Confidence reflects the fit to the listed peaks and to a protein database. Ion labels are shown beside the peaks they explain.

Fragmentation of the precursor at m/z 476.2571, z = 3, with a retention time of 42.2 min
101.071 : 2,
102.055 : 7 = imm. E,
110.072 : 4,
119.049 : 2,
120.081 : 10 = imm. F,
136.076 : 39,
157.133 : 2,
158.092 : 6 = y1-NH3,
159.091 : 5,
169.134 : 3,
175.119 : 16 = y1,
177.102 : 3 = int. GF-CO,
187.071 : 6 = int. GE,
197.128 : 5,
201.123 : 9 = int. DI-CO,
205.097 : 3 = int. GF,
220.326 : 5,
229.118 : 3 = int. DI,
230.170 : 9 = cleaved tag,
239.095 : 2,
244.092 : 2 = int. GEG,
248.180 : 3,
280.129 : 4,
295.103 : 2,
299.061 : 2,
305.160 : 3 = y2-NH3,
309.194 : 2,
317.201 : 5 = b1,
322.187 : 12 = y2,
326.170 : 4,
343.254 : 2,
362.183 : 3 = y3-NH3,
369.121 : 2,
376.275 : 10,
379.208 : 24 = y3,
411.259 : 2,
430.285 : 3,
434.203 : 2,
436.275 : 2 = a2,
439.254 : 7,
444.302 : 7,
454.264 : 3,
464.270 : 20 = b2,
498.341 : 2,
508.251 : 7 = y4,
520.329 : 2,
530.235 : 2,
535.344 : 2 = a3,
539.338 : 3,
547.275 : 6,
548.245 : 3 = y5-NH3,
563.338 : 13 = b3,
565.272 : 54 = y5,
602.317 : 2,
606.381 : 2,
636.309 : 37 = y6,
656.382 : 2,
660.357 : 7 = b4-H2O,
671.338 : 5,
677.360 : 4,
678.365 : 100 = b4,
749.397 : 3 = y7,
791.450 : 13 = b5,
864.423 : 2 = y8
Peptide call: [+229.1629]-SFVDIAGEGFR - 99%
Modifications: a TMT 6/10/11-plex tag on the N-terminus
Molecular formula: C62[13C]4H100N15[15N]O19
Monoisotopic mass: 1425.7455 Da
Order not fixed by the main ion series: none

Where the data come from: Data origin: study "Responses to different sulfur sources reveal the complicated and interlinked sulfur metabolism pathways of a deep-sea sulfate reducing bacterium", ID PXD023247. Species of origin: Oceanidesulfovibrio marinus. Sample details: run type: fraction series; strain: CS1; material: cells. Enzymatic digestion was performed using trypsin. Data were collected with HCD fragmentation on Q Exactive Plus.